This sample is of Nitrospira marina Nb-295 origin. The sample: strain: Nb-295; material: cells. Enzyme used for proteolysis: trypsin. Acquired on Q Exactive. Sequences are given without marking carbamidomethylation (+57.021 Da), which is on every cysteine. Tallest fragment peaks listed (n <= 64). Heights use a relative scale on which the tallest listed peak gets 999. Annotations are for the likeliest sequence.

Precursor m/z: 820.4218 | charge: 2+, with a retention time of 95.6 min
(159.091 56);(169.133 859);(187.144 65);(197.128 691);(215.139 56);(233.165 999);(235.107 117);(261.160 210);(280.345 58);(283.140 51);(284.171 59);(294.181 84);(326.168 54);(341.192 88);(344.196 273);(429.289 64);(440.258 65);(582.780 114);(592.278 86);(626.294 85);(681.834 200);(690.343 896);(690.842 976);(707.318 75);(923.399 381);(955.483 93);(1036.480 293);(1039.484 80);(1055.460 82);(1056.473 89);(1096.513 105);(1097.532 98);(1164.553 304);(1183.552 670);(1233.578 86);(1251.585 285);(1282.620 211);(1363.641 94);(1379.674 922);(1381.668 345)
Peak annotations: 169.133: internal PV-CO, 197.128: internal PV, 233.165: a2, 261.160: b2, 284.171: y2, 341.192: y3, 344.196: internal PVF, 440.258: y4, 592.278: y10²⁺, 681.834: y12-NH3²⁺, 690.343: y12²⁺, 690.842: y12²⁺ isotope, 955.483: b8, 1036.480: y9, 1183.552: y10, 1282.620: y11, 1379.674: y12
Suggested sequence: FIPVFVTENMVGHK + a sodium ion in place of a proton (+21.982 Da) (site open) - probable